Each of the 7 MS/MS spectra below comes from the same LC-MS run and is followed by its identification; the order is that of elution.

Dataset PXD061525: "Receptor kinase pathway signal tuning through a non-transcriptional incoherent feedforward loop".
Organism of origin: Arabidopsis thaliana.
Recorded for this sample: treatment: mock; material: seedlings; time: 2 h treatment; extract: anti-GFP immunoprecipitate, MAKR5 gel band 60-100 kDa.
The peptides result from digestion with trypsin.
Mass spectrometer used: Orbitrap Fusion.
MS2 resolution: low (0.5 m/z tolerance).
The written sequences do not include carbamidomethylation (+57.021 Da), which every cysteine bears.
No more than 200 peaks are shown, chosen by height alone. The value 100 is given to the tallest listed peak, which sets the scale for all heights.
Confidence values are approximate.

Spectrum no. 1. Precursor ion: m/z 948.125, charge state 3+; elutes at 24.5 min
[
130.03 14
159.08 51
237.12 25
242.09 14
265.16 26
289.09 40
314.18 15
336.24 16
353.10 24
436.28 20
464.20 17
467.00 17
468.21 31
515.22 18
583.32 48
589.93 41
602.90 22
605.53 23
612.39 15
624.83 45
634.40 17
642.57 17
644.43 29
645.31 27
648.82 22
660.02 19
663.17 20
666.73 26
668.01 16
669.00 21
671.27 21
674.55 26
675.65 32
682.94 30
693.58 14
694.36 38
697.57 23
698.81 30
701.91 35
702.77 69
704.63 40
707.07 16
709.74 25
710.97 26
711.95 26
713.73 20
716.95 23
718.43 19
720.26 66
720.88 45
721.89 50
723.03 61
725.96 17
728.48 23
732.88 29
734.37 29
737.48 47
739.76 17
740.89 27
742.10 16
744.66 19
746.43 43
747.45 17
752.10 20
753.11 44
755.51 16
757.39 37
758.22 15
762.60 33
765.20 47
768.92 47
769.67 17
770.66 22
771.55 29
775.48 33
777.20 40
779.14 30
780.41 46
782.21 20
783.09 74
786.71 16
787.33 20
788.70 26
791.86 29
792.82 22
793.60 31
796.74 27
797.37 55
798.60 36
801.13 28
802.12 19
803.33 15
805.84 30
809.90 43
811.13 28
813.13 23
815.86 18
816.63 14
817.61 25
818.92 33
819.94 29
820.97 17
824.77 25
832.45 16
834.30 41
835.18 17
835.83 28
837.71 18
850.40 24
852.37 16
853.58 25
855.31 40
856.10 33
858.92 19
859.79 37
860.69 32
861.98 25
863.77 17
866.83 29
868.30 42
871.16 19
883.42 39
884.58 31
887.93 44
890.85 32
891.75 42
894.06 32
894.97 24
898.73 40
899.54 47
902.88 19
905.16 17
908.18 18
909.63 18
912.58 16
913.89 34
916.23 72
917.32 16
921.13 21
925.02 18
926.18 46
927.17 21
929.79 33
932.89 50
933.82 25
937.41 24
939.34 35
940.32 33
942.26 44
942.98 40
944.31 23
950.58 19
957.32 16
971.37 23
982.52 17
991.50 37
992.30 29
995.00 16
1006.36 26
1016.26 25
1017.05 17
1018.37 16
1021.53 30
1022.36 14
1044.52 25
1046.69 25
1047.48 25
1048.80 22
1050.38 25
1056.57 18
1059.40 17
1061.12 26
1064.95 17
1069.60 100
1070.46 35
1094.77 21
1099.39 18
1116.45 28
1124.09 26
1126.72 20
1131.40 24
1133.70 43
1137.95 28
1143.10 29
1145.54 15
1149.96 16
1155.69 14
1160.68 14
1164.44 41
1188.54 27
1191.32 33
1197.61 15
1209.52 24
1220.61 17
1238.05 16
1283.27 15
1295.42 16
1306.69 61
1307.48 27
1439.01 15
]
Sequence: TYAQIKPSETTSTKPSTGEHDDGHVR (0.99)
Precursor neutral mass: 2841.353 Da
Order not fixed by the main ion series: T1-Y2, P7-T11, S12-K14, S16-T17, G18-D21, G23-R26
Assignments: 237.12 -> a2+; 265.16 -> b2+; 336.24 -> b3+; 464.20 -> b4+; 468.21 -> y4+; 583.32 -> y5+; 817.61 -> b15++; 942.26 -> p-H2O+++; 1021.53 -> y9+; 1022.36 -> y9+ iso1; 1069.60 -> y20++; 1133.70 -> y21++; 1209.52 -> y11+; 1220.61 -> b11+; 1306.69 -> y12+

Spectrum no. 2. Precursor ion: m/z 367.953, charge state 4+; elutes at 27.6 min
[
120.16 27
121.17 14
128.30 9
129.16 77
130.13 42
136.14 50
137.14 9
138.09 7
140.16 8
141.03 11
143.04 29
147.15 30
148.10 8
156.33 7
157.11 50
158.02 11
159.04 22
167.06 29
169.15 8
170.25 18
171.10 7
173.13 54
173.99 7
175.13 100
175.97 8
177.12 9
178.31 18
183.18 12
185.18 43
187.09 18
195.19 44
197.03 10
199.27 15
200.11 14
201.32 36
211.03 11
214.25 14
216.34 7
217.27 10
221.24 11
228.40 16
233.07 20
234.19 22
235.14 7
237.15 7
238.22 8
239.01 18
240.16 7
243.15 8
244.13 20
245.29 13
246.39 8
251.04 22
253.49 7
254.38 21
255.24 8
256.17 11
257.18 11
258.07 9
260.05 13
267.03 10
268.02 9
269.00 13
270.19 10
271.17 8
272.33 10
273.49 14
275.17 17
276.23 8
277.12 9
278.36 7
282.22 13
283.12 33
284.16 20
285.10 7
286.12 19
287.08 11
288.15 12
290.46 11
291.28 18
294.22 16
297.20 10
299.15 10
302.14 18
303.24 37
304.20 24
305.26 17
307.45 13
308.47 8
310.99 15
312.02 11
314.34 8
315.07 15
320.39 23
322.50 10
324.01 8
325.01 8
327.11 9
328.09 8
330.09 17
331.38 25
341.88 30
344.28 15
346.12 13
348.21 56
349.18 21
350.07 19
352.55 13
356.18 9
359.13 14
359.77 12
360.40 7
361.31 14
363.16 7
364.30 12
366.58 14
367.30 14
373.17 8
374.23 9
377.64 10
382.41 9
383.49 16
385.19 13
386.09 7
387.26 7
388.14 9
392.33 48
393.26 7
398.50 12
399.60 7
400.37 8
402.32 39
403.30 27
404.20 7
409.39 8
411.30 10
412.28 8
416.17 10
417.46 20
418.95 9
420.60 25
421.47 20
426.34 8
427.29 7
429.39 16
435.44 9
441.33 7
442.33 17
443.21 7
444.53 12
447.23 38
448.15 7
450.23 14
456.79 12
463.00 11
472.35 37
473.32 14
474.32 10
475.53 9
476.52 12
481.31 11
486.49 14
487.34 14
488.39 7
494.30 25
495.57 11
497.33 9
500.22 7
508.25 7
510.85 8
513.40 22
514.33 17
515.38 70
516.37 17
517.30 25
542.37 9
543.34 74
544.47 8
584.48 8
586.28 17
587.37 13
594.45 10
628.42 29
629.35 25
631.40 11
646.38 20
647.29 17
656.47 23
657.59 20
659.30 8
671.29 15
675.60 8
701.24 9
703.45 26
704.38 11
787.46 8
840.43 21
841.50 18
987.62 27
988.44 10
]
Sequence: IAPSIFGHEDVKR (0.99)
Precursor neutral mass: 1467.783 Da
Order not fixed by the main ion series: I1-A2, S4-I5
Assignments: 120.16 -> immonium F; 157.11 -> a2+ or y1-H2O+; 175.13 -> y1+; 185.18 -> b2+; 282.22 -> b3+; 303.24 -> y2+; 392.33 -> y6++; 402.32 -> y3+; 494.30 -> y8++; 517.30 -> y4+; 594.45 -> y10++; 646.38 -> y5+; 840.43 -> y7+; 987.62 -> y8+; 988.44 -> y8+ iso1

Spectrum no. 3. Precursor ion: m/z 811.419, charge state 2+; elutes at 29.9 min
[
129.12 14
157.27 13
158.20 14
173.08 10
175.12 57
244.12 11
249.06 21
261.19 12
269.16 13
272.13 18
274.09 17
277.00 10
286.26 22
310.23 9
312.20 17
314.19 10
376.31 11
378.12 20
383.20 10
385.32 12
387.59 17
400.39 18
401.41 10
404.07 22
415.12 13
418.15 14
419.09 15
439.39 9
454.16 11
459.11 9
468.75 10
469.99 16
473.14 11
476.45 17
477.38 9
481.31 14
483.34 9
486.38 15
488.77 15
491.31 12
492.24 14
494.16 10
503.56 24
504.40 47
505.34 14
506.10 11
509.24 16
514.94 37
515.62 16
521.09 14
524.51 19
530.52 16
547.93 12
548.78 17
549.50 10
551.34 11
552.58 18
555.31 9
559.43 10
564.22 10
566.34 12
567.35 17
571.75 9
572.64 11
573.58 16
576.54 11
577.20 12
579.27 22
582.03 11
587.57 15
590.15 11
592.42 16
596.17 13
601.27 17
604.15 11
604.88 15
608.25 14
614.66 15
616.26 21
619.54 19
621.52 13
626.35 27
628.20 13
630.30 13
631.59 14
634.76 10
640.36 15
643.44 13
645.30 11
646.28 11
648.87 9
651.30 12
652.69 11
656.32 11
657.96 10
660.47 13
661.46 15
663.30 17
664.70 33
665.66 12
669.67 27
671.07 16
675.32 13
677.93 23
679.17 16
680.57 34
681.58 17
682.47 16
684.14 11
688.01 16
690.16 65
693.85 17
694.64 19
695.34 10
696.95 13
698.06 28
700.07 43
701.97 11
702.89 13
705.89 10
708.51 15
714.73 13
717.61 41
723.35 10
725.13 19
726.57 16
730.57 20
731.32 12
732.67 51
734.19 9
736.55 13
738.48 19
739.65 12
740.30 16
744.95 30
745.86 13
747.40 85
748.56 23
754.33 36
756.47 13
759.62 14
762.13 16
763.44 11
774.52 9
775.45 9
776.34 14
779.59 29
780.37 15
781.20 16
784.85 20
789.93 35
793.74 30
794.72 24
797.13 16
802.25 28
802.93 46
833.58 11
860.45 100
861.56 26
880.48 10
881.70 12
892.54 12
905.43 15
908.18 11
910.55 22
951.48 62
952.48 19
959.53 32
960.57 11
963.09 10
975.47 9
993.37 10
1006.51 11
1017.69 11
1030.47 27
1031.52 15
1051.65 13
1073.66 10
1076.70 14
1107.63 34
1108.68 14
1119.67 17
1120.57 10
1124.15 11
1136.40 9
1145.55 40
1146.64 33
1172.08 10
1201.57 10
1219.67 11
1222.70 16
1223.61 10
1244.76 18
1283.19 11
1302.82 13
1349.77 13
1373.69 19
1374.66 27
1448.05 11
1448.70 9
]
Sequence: AGDRDGVAYTLVTQR (0.99)
Protein's organism: Arabidopsis thaliana
Precursor neutral mass: 1620.823 Da
Order not fixed by the main ion series: A1-G2, G6-V7, L11-Q14
Assignments: 129.12 -> b2+; 175.12 -> y1+; 244.12 -> b3+; 383.20 -> b4-NH3+; 555.31 -> b6-NH3+; 690.16 -> y12++; 717.61 -> y6+; 747.40 -> y13++; 880.48 -> y7+; 905.43 -> b9+; 951.48 -> y8+; 952.48 -> y8+ iso1; 1006.51 -> b10+; 1107.63 -> y10+; 1108.68 -> y10+ iso1; 1201.57 -> b12-NH3+; 1222.70 -> y11+; 1223.61 -> y11+ iso1

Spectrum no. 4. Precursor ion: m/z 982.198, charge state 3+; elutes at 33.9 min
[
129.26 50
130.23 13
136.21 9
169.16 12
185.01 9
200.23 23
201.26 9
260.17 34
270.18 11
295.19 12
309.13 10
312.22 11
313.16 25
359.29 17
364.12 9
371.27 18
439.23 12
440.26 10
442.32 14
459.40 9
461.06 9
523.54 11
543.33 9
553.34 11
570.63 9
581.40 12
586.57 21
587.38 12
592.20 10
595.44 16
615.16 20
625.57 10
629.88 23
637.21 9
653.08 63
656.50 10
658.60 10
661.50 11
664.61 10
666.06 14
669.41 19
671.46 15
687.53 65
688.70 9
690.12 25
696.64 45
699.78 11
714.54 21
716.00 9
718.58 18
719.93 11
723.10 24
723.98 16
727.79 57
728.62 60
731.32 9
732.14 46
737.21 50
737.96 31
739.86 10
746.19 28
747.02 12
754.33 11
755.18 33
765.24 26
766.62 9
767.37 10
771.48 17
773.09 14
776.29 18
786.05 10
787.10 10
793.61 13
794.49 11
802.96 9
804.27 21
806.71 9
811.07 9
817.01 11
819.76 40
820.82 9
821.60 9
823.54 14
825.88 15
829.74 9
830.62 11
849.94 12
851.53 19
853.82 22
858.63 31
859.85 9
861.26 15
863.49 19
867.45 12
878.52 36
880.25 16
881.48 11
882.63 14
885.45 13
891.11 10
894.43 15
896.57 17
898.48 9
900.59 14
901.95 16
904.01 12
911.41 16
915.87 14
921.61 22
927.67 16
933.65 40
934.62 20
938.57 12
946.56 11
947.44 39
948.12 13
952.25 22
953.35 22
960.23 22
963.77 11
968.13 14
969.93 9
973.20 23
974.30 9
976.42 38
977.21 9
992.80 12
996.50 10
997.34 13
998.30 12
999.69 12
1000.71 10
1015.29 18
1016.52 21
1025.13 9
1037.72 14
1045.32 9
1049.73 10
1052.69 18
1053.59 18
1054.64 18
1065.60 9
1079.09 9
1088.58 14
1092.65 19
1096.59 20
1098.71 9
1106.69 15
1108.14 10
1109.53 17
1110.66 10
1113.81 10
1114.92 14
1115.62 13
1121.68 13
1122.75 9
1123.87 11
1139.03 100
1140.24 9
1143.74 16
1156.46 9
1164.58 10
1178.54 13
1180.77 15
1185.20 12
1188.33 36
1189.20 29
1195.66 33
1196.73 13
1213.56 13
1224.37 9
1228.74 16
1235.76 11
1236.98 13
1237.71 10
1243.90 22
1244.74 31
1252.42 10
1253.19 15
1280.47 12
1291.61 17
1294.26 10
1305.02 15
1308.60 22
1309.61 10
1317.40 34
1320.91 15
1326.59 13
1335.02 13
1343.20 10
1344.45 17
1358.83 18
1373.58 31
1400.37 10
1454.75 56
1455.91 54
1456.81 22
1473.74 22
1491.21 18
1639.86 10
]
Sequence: AKLEQVGNLVHDSVPVDKDEANNLVIK (0.99)
Precursor neutral mass: 2943.572 Da
Order not fixed by the main ion series: A1-K2, G7-L9, P15-D17, K18-D19, A21-L24
Assignments: 200.23 -> b2+; 260.17 -> y2+; 313.16 -> b3+; 359.29 -> y3+; 442.32 -> b4+; 653.08 -> b12++; 669.41 -> b6+; 687.53 -> b13-H2O++; 696.64 -> b13++; 727.79 -> y13++; 746.19 -> b14++; 771.48 -> y7+; 878.52 -> y16++; 900.59 -> y8+; 933.65 -> b26+++; 947.44 -> y17++; 976.42 -> p-H2O+++; 996.50 -> y18++; 1052.69 -> b10+; 1139.03 -> y21++; 1143.74 -> y10+; 1188.33 -> y22++; 1252.42 -> y23++; 1343.20 -> b25++; 1373.58 -> y25++; 1454.75 -> y13+; 1455.91 -> y13+ iso1

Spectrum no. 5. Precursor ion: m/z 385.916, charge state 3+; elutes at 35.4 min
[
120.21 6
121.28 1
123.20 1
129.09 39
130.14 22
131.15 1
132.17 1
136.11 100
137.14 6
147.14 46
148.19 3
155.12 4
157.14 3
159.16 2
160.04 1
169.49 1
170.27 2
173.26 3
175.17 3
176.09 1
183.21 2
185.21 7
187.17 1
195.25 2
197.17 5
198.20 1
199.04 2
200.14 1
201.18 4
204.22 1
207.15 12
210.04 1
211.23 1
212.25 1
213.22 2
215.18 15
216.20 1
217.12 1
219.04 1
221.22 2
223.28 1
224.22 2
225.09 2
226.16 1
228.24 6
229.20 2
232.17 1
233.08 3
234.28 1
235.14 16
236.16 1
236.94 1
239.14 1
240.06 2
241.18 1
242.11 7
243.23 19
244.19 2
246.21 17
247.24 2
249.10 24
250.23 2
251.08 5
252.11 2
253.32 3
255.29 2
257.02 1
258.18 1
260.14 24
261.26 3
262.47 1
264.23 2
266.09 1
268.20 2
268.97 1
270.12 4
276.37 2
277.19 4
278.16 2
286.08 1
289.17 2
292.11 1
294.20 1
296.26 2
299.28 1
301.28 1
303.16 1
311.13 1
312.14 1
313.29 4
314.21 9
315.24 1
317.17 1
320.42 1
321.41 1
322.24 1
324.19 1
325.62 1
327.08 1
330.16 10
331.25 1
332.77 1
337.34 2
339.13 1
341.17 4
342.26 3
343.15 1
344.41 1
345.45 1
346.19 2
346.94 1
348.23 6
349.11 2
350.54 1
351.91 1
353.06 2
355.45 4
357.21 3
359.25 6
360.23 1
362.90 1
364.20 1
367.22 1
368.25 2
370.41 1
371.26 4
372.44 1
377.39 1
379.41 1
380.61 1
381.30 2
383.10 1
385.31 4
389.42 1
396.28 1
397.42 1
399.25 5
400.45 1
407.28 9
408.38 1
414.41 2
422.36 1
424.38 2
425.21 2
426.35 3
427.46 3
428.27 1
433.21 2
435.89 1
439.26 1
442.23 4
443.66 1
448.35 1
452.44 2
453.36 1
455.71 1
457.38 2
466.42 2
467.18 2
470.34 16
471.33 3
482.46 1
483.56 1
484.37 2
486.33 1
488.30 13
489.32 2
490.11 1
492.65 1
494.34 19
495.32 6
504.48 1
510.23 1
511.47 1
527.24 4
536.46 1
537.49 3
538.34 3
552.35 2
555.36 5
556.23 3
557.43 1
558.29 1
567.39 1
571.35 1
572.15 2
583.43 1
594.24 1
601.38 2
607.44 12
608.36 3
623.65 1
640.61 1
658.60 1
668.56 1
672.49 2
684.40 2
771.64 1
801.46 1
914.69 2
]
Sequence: LKLEALEIVK (0.99)
Precursor neutral mass: 1154.726 Da
Order not fixed by the main ion series: L1-K2, L3-E4
Assignments: 129.09 -> y1-H2O+; 147.14 -> y1+; 242.11 -> b2+; 246.21 -> y2+; 359.25 -> y3+; 360.23 -> y3+ iso1; 399.25 -> b7++; 470.34 -> y4-H2O+; 484.37 -> b4+; 488.30 -> y4+; 489.32 -> y4+ iso1; 555.36 -> b5+

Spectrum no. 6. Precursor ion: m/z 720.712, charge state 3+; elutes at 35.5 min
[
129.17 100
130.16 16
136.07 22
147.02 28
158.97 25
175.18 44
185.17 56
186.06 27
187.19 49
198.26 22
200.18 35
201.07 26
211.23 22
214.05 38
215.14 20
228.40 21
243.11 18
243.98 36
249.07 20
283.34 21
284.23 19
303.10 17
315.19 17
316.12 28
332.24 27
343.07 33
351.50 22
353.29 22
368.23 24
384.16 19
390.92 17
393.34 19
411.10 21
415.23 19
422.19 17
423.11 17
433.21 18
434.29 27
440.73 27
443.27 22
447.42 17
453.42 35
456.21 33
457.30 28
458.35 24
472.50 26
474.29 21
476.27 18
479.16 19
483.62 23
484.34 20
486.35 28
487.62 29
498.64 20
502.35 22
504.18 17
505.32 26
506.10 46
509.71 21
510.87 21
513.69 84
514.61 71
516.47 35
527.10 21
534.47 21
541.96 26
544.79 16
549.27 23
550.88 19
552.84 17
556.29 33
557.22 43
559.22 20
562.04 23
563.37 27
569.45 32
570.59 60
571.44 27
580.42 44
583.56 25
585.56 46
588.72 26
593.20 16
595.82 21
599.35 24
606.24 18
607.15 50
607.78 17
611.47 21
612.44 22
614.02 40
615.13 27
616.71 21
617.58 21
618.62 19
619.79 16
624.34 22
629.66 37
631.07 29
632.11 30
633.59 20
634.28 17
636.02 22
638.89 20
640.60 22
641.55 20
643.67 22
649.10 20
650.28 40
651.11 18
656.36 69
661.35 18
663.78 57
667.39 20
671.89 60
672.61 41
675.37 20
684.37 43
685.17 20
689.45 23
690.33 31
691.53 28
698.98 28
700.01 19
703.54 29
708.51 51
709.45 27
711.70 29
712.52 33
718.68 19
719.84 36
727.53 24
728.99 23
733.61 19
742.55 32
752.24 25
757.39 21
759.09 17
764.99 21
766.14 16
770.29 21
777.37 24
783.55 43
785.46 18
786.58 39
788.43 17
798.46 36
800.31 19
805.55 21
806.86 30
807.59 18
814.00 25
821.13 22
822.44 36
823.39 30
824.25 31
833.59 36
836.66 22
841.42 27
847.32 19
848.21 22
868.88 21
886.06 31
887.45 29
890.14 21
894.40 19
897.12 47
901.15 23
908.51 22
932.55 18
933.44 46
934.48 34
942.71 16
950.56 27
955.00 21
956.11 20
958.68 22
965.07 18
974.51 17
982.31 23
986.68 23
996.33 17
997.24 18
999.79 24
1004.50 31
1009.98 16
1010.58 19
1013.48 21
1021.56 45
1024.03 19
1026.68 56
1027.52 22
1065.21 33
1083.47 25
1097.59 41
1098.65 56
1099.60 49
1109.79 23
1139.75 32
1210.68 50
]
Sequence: KSFAHIVQDLAQNGATFNAK (0.99)
Protein's organism: Arabidopsis thaliana
Precursor neutral mass: 2159.114 Da
Order not fixed by the main ion series: K1-A4, H5-I6, Q8-D9, G14-A15, T16-F17, N18-K20
Assignments: 129.17 -> y1-H2O+; 200.18 -> y2-H2O+; 332.24 -> y3+; 434.29 -> b4+; 570.59 -> b10++; 580.42 -> y5+; 684.37 -> b6+; 685.17 -> b6+ iso1; 689.45 -> y13++; 708.51 -> y7+; 709.45 -> y7+ iso1; 783.55 -> b7+; 822.44 -> y8+; 950.56 -> y9+; 1021.56 -> y10+; 1026.68 -> b9+; 1027.52 -> b9+ iso1; 1139.75 -> b10+; 1210.68 -> b11+

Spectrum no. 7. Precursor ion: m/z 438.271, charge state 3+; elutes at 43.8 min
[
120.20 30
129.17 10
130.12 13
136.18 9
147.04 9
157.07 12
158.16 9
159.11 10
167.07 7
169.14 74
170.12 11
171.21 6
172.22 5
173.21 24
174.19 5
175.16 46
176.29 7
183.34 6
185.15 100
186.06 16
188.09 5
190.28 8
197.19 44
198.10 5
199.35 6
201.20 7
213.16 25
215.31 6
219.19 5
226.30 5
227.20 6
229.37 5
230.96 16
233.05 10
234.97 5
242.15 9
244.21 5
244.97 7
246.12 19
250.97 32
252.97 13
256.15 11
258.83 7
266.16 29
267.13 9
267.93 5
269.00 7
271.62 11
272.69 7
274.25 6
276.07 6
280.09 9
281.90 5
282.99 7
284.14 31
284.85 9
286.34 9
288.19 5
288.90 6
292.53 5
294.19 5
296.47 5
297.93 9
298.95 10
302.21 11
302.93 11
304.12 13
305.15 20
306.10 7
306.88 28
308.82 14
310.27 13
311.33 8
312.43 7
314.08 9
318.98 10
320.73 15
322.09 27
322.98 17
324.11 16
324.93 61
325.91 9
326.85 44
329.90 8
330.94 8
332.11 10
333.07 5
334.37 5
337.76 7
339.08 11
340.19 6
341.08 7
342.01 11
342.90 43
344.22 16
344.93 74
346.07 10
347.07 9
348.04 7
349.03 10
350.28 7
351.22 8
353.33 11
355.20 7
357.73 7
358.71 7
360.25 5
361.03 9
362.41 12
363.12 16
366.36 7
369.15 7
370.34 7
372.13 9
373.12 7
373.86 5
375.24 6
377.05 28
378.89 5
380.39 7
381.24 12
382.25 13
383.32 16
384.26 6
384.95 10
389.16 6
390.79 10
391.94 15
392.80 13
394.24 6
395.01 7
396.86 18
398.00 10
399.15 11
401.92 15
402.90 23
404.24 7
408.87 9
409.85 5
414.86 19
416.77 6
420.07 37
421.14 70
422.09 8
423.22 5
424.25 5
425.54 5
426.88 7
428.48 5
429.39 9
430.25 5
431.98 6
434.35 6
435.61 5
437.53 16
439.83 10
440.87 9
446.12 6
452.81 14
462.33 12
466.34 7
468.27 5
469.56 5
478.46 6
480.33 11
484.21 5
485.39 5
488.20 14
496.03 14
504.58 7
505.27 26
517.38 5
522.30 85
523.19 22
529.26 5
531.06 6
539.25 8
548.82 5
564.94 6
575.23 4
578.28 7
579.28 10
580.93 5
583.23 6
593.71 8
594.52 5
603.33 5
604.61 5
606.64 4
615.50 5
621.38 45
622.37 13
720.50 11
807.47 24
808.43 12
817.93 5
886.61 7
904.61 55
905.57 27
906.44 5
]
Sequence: LVPVPSVVTVFR (0.99)
Precursor neutral mass: 1311.791 Da
Order not fixed by the main ion series: L1-V2
Assignments: 120.20 -> immonium F; 157.07 -> y1-H2O+; 175.16 -> y1+; 185.15 -> a2+; 213.16 -> b2+; 305.15 -> y2-NH3+; 310.27 -> b3+; 322.09 -> y2+; 421.14 -> y3+; 422.09 -> y3+ iso1; 452.81 -> y8++; 505.27 -> y4-NH3+; 522.30 -> y4+; 523.19 -> y4+ iso1; 621.38 -> y5+; 622.37 -> y5+ iso1; 720.50 -> y6+; 807.47 -> y7+; 808.43 -> y7+ iso1; 904.61 -> y8+; 905.57 -> y8+ iso1